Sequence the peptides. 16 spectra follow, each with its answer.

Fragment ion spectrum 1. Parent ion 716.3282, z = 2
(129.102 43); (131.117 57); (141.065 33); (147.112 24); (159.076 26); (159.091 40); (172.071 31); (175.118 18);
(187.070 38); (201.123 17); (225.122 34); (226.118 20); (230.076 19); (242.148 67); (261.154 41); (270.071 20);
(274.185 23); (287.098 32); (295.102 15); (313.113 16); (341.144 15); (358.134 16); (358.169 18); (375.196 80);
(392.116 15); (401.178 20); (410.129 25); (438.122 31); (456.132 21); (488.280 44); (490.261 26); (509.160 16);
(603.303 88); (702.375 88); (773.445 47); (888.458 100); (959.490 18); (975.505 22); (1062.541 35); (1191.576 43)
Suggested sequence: ADNGDAWVDINNK, probability 0.99
Chemical formula: C60H90N18O23; Monoisotopic mass: 1430.6426 Da; Share of listed intensity explained: 57%; Order not shown by the fragments: A1-D2, N3-G4
Fragment matches:
ion	m/z
y1-H2O	129.102
y1	147.112
a2	159.076
imm W	159.091
internal NG	172.071
b2	187.070
internal DN	230.076
y2	261.154
internal DNG	287.098
b4	358.134
y3-NH3	358.169
y3	375.196
internal WVD	401.178
b5-NH3	456.132
y4	488.280
y5	603.303
y6	702.375
y7	888.458
y8	959.490

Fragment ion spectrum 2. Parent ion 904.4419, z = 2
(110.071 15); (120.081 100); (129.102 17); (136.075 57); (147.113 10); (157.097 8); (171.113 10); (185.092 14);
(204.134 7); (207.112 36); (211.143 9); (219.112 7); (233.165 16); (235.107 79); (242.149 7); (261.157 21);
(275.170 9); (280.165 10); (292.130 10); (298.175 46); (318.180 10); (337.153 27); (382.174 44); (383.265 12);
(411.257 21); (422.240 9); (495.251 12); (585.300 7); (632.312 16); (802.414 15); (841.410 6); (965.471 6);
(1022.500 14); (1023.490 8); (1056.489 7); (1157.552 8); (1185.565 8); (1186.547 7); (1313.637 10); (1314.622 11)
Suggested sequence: YAFLGAYGYGLHSFNK, probability 0.99
Chemical formula: C88H118N20O22; Monoisotopic mass: 1806.8730 Da; Share of listed intensity explained: 67%; Order not shown by the fragments: Y1-A2, G5-A6, G10-L11, S13-F14
Fragment matches:
ion	m/z
imm H	110.071
imm F	120.081
y1-H2O	129.102
imm Y	136.075
y1	147.113
internal LG	171.113
a2	207.112
internal AF	219.112
b2	235.107
internal LGA	242.149
y2	261.157
internal GAY	292.130
internal FLG	318.180
b3	382.174
b4	495.251
y5	632.312
y7	802.414
y8	965.471
y9	1022.500
y10	1185.565
b12	1313.637

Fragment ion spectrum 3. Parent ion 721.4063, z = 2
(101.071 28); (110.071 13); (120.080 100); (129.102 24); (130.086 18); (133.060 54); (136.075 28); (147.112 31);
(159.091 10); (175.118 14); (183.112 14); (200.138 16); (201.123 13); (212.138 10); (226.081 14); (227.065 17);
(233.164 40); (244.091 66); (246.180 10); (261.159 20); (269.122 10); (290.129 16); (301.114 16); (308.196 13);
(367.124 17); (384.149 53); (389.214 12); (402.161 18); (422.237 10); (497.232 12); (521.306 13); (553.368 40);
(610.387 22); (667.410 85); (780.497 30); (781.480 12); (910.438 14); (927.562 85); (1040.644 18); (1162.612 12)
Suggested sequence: DQGTIFLGGPPLVK, probability 0.99
Chemical formula: C67H108N16O19; Monoisotopic mass: 1440.7977 Da; Share of listed intensity explained: 72%; Order not shown by the fragments: D1-Q2, P10-L12
Fragment matches:
ion	m/z
imm Q	101.071
imm F	120.080
y1-H2O	129.102
y1-NH3	130.086
y1	147.112
b2-H2O	226.081
b2-NH3	227.065
internal IF-CO	233.164
b2	244.091
y2	246.180
internal IF	261.159
b3	301.114
internal PPL	308.196
b4-H2O	384.149
b4	402.161
b5-H2O	497.232
y5	553.368
y6	610.387
y7	667.410
y8	780.497
y9	927.562
y10	1040.644

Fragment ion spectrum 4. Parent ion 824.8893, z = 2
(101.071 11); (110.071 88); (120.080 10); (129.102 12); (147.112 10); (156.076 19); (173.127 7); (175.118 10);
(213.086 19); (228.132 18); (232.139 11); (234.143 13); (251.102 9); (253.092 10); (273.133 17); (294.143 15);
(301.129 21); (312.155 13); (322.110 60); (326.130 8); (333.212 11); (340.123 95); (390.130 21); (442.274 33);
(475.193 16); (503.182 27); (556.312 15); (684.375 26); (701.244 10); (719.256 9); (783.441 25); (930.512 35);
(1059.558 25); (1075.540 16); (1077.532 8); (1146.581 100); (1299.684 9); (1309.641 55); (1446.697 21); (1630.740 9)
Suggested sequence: SDHYSEFVQNPLGR, probability 0.99
Chemical formula: C72H105N21O24; Monoisotopic mass: 1647.7641 Da; Share of listed intensity explained: 80%; Order not shown by the fragments: S1-D2, P11-L12
Fragment matches:
ion	m/z
imm Q	101.071
imm H	110.071
imm F	120.080
y1	175.118
internal VQ	228.132
y2	232.139
internal YS	251.102
internal DH	253.092
internal HY-CO	273.133
internal HY	301.129
b3-H2O	322.110
b3	340.123
y4	442.274
a4	475.193
b4	503.182
y5	556.312
y6	684.375
b6-H2O	701.244
b6	719.256
y7	783.441
y8	930.512
y9	1059.558
y10	1146.581
y11	1309.641
y12	1446.697

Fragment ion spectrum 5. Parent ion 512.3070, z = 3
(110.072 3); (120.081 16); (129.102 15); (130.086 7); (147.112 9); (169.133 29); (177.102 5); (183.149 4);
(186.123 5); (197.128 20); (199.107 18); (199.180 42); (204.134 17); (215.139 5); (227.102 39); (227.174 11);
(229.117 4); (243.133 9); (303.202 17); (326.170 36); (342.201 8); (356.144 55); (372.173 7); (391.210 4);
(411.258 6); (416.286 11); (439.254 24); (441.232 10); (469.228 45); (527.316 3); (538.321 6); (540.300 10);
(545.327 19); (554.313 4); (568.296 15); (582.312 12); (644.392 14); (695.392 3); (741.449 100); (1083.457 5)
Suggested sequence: LIPEELVPVEIVGK, probability 0.99
Chemical formula: C72H123N15O21; Monoisotopic mass: 1533.9018 Da; Share of listed intensity explained: 72%; Order not shown by the fragments: P3-E5
Fragment matches:
ion	m/z
y1-H2O	129.102
y1-NH3	130.086
y1	147.112
y2-H2O	186.123
a2	199.180
y2	204.134
b2	227.174
y3	303.202
internal PVE	326.170
internal ELV	342.201
internal PEE	356.144
internal EEL	372.173
y4	416.286
internal ELVP	439.254
internal IPEE	469.228
y5-H2O	527.316
internal PVEIV	538.321
y5	545.327
a5	554.313
internal PEELV	568.296
b5	582.312
y6	644.392
b6	695.392
y7	741.449

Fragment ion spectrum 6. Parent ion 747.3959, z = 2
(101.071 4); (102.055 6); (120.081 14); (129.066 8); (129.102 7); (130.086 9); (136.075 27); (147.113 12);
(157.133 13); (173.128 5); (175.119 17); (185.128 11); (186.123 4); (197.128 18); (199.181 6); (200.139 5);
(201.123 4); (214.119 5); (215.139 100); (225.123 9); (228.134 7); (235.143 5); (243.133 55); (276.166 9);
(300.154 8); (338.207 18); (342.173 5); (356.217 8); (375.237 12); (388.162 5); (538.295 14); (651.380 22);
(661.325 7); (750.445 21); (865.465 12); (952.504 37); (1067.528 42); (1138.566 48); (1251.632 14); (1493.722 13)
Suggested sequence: EIIADSDVLYVTR, probability 0.99
Chemical formula: C66H108N16O23; Monoisotopic mass: 1492.7773 Da; Share of listed intensity explained: 79%; Order not shown by the fragments: E1-I2
Fragment matches:
ion	m/z
a1	102.055
imm Y	136.075
internal IA-CO	157.133
internal VT-CO	173.128
y1	175.119
internal IA	185.128
internal VT	201.123
a2	215.139
b2-H2O	225.123
b2	243.133
y2	276.166
internal IAD	300.154
b3-H2O	338.207
b3	356.217
y3	375.237
y4	538.295
y5	651.380
y6	750.445
y7	865.465
y8	952.504
y9	1067.528
y10	1138.566
y11	1251.632

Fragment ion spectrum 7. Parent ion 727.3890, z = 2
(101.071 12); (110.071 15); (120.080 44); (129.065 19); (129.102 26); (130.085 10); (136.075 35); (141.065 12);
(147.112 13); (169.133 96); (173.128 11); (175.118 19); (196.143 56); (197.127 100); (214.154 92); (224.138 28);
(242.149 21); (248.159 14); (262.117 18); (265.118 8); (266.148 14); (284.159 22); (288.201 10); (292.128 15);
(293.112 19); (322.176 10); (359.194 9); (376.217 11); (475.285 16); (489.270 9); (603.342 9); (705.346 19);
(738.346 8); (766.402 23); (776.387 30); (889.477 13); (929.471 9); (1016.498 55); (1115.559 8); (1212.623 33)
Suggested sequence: QLPVSYYQVQTK, probability 0.99
Chemical formula: C67H104N16O20; Monoisotopic mass: 1452.7613 Da; Share of listed intensity explained: 69%; Order not shown by the fragments: Q1-L2
Fragment matches:
ion	m/z
a1	101.071
y1-H2O	129.102
y1-NH3	130.085
imm Y	136.075
y1	147.112
internal PV-CO	169.133
internal PV	197.127
a2	214.154
b2-H2O	224.138
b2	242.149
y2	248.159
internal PVS-H2O	266.148
internal PVS	284.159
internal YQ	292.128
b3-NH3	322.176
y3-NH3	359.194
y3	376.217
y4	475.285
y5	603.342
internal PVSYYQ	738.346
y6	766.402
y7	929.471
y8	1016.498
y9	1115.559
y10	1212.623

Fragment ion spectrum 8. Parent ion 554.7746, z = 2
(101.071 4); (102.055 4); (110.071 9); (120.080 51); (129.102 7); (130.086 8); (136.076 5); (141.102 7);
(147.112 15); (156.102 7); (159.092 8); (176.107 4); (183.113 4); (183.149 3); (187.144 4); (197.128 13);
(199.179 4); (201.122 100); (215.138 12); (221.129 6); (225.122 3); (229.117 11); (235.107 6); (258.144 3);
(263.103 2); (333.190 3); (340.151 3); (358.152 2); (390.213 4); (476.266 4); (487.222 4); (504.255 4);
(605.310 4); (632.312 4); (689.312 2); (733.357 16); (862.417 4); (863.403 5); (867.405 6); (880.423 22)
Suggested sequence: DIFTQNGWK, probability 0.99
Chemical formula: C51H73N13O15; Monoisotopic mass: 1107.5349 Da; Share of listed intensity explained: 71%; Order not shown by the fragments: D1-I2
Fragment matches:
ion	m/z
imm Q	101.071
imm F	120.080
y1-H2O	129.102
y1-NH3	130.086
y1	147.112
imm W	159.092
a2	201.122
b2	229.117
y2	333.190
internal NGW	358.152
y3	390.213
y4-NH3	487.222
y4	504.255
y5	632.312
y6	733.357
y7-H2O	862.417
y7-NH3	863.403
y7	880.423

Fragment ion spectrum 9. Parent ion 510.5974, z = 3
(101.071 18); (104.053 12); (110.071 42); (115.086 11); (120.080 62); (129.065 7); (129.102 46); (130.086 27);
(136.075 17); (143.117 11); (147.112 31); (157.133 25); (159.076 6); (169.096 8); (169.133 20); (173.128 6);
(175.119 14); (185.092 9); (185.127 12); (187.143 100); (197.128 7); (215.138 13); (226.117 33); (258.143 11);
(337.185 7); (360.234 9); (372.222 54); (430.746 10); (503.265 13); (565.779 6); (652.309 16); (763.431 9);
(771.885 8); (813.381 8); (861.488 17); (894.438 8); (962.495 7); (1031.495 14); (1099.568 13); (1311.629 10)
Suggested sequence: TLSEHGAAFLMPQK, probability 0.99
Chemical formula: C68H108N18O20S; Monoisotopic mass: 1528.7708 Da; Share of listed intensity explained: 65%; Order not shown by the fragments: T1-L2, S3-E4, H5-L10, P12-Q13
Fragment matches:
ion	m/z
imm Q	101.071
imm M	104.053
imm H	110.071
imm F	120.080
internal GA	129.065
y1-H2O	129.102
y1-NH3	130.086
y1	147.112
a2	187.143
b2-H2O	197.128
b2	215.138
internal PQ	226.117
y2-NH3	258.143
y3	372.222
y4	503.265
y10	1099.568

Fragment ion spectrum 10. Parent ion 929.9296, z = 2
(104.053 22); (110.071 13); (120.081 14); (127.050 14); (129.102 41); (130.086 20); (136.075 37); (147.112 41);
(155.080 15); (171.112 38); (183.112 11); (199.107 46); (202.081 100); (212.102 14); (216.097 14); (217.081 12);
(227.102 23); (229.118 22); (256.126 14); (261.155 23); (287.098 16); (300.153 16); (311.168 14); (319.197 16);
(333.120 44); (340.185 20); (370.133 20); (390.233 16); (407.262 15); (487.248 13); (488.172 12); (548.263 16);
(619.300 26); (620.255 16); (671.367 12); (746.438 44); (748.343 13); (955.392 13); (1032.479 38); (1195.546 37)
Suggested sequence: INGNTYYGNIEASAENK picked at isotope +1, probability 0.85
Chemical formula: C79H120N22O30; Monoisotopic mass: 1856.8541 Da; Share of listed intensity explained: 31%; Order not shown by the fragments: I1-Y6, G8-I10, S13-E15
Fragment matches:
ion	m/z
y1-H2O	129.102
y1-NH3	130.086
imm Y	136.075
y1	147.112
y2	261.155
y5	548.263
y6	619.300
y7	748.343
y10	1032.479
y11	1195.546

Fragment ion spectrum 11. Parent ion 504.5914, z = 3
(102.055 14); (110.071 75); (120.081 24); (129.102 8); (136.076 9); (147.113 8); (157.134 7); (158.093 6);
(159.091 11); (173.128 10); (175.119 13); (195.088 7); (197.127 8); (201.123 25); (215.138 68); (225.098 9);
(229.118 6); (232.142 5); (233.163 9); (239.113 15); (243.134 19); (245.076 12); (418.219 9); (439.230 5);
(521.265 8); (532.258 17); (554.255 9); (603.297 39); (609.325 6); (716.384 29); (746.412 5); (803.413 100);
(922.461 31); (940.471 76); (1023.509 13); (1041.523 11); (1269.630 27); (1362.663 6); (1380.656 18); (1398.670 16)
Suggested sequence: LEDLTHSLANWGR, probability 0.99
Chemical formula: C66H102N20O21; Monoisotopic mass: 1510.7528 Da; Share of listed intensity explained: 87%; Order not shown by the fragments: D3-L4
Fragment matches:
ion	m/z
imm E	102.055
imm H	110.071
y1-NH3	158.093
imm W	159.091
internal SL-CO	173.128
y1	175.119
internal SL	201.123
a2	215.138
internal HS	225.098
internal DL	229.118
y2	232.142
internal TH	239.113
b2	243.134
internal ED	245.076
y3	418.219
internal LTHS	439.230
y9^2	521.265
y4	532.258
y5	603.297
y6	716.384
y7	803.413
y8-H2O	922.461
y8	940.471
y9-H2O	1023.509
y9	1041.523
y11	1269.630
y12-H2O	1380.656
y12	1398.670

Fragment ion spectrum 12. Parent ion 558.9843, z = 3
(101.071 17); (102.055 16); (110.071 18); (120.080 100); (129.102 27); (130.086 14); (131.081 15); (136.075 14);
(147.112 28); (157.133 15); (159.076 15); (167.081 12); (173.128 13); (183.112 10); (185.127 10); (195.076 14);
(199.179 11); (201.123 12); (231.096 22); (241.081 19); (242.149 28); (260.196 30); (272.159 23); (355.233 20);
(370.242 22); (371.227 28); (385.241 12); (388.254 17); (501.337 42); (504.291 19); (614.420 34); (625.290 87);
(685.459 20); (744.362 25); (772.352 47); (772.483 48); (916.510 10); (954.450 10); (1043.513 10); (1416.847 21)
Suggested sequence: EELDRFISALIQIK, probability 0.99
Chemical formula: C76H127N19O23; Monoisotopic mass: 1673.9352 Da; Share of listed intensity explained: 88%; Order not shown by the fragments: L3-I7
Fragment matches:
ion	m/z
imm Q	101.071
a1	102.055
imm F	120.080
y1-H2O	129.102
y1-NH3	130.086
internal SA-CO	131.081
y1	147.112
internal AL-CO	157.133
internal SA	159.076
internal IS-CO	173.128
internal IS-H2O	183.112
internal AL	185.127
internal IS	201.123
a2	231.096
b2-H2O	241.081
internal IQ	242.149
y2	260.196
internal ISA	272.159
internal LIQ	355.233
y3-H2O	370.242
y3-NH3	371.227
internal ISAL	385.241
y3	388.254
y4	501.337
internal RFIS	504.291
y5	614.420
b5-H2O	625.290
y6	685.459
b6-H2O	772.352
y7	772.483
b9-H2O	1043.513
y12	1416.847

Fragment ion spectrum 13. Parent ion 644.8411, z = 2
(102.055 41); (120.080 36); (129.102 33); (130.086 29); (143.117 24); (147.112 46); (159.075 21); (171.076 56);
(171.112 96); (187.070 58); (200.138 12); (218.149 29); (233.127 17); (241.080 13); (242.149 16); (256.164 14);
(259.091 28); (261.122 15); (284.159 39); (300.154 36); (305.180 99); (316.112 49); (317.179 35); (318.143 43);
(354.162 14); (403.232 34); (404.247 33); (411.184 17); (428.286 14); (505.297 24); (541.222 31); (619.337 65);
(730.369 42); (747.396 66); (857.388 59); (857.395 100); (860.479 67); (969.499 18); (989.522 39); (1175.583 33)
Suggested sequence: LGEELQNTVSAK, probability 0.99
Chemical formula: C54H93N15O21; Monoisotopic mass: 1287.6670 Da; Share of listed intensity explained: 66%; Order not shown by the fragments: none
Fragment matches:
ion	m/z
imm E	102.055
y1-H2O	129.102
y1-NH3	130.086
a2	143.117
y1	147.112
internal SA	159.075
b2	171.112
internal GE	187.070
y2-H2O	200.138
y2	218.149
internal EE-H2O	241.080
internal LQ	242.149
internal EE	259.091
b3	300.154
y3	305.180
internal GEE	316.112
y4	404.247
b4-H2O	411.184
y5	505.297
y6	619.337
y7-NH3	730.369
y7	747.396
y8	860.479
y9	989.522
y11	1175.583

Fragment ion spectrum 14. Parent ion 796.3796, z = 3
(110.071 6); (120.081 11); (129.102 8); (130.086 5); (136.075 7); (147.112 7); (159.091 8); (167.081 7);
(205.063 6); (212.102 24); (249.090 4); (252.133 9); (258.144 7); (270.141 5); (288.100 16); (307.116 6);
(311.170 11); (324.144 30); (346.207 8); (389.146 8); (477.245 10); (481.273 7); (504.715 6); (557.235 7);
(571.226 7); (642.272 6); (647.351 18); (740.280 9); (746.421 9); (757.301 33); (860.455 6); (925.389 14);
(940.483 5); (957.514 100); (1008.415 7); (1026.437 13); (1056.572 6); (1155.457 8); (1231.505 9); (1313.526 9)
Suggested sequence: WHGNFDPATM[Oxidation]GTVPNVGLMAQK, probability 0.99
Chemical formula: C105H159N29O31S2; Monoisotopic mass: 2386.1198 Da; Share of listed intensity explained: 86%; Order not shown by the fragments: W1-H2, G3-F5, P7-A8, M10-T12, G17-L18, A20-Q21
Fragment matches:
ion	m/z
imm H	110.071
imm F	120.081
y1-H2O	129.102
y1-NH3	130.086
y1	147.112
imm W	159.091
internal M[Oxidation]G	205.063
internal PN	212.102
internal TM[Oxidation]	249.090
internal PAT-H2O	252.133
y2-NH3	258.144
internal PAT	270.141
internal VPN	311.170
b2	324.144
y3	346.207
y4	477.245
internal PNVGL	481.273
b9-H2O^2	504.715
b5	642.272
y6	647.351
b6-NH3	740.280
y7	746.421
b6	757.301
y8	860.455
b8	925.389
y9-NH3	940.483
y9	957.514
b9-H2O	1008.415
b9	1026.437
y10	1056.572
b10-H2O	1155.457
b12-H2O	1313.526

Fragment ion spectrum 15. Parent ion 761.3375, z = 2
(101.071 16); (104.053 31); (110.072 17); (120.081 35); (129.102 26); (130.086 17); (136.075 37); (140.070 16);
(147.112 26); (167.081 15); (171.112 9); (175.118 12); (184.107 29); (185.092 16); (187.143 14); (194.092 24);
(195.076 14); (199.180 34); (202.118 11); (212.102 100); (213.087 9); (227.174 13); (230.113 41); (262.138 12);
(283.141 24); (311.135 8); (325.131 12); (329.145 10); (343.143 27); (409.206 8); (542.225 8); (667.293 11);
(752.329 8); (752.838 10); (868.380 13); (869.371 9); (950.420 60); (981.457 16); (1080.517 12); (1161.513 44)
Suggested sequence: QTMPNPWEEFDK, probability 0.99
Chemical formula: C68H96N16O22S; Monoisotopic mass: 1520.6606 Da; Share of listed intensity explained: 57%; Order not shown by the fragments: Q1-T2, P4-N5, P6-W7
Fragment matches:
ion	m/z
a1	101.071
imm M	104.053
imm F	120.081
y1-H2O	129.102
y1-NH3	130.086
y1	147.112
a2	202.118
b2-H2O	212.102
b2-NH3	213.087
b2	230.113
y2	262.138
b3-H2O	343.143
y3	409.206
internal PWEE	542.225
y5	667.293
precursor-H2O^2	752.329
y7	950.420
y9	1161.513

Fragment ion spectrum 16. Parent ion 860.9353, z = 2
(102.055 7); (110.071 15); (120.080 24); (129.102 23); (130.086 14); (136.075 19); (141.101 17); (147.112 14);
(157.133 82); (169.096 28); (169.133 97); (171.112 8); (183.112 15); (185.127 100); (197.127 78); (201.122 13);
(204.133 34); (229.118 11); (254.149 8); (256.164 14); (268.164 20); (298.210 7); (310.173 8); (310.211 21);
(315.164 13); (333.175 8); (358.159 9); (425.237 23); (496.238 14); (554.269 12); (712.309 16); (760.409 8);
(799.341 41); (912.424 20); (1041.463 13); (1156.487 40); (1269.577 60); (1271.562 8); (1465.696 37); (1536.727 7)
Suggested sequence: AIAPVLDELSSEYEGK, probability 0.99
Chemical formula: C76H121N17O28; Monoisotopic mass: 1719.8567 Da; Share of listed intensity explained: 90%; Order not shown by the fragments: A1-I2, P4-V5, S11-E12
Fragment matches:
ion	m/z
imm E	102.055
y1-H2O	129.102
y1-NH3	130.086
imm Y	136.075
internal AP-CO	141.101
y1	147.112
a2	157.133
internal AP	169.096
internal PV-CO	169.133
internal LS-H2O	183.112
b2	185.127
internal PV	197.127
internal LS	201.122
y2	204.133
internal LD	229.118
b3	256.164
internal APV	268.164
internal PVL	310.211
y3-H2O	315.164
y3	333.175
internal LDE	358.159
internal PVLD	425.237
y4	496.238
y6	712.309
y7	799.341
y8	912.424
y9	1041.463
y10	1156.487
y11	1269.577
y13	1465.696
y14	1536.727

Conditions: Protease for the digest: trypsin. The peptides were measured on Q Exactive. These are deconvoluted peaks, so an ion of higher charge, the precursor included, can appear at its 1+ m/z.